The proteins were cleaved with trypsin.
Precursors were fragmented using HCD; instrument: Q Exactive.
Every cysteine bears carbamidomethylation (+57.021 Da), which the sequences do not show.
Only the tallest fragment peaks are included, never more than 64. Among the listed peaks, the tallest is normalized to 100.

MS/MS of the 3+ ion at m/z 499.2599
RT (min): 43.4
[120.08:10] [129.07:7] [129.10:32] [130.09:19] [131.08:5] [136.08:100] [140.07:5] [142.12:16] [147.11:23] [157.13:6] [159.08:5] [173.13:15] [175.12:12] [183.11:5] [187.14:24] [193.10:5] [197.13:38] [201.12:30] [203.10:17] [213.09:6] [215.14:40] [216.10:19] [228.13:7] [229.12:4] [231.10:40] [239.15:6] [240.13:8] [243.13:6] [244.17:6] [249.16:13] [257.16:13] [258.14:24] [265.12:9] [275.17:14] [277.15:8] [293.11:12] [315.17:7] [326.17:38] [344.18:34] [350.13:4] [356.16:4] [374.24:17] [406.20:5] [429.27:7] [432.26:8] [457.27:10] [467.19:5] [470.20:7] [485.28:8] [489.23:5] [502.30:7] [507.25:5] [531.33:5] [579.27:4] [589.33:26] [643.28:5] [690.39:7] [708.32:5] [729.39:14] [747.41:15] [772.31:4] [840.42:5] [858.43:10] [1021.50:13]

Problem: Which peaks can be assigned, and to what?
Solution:
129.10: y1-H2O
130.09: y1-NH3
131.08: int GT-CO
136.08: immonium Y
147.11: y1
159.08: int GT
187.14: a2
197.13: b2-H2O
203.10: int TE-CO
213.09: int TE-H2O
215.14: b2
216.10: int SQ
228.13: int QV
231.10: int TE
243.13: int EI
249.16: int IY-CO
257.16: y2-H2O
258.14: y2-NH3
265.12: int YE-CO
275.17: y2
277.15: int IY
293.11: int YE
315.17: int SQV
326.17: b3-H2O
344.18: b3
350.13: int YEG
374.24: y3
406.20: int EIY
429.27: a4
457.27: b4
485.28: y4-NH3
502.30: y4
507.25: int TEIY
589.33: y5
729.39: y7-H2O
747.41: y7
858.43: y8-H2O
1021.50: y9-H2O

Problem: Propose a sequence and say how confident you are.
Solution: ITEIYEGTSQVQK
Probability correct: 99%

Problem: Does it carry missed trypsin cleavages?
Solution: Missed cleavages: none.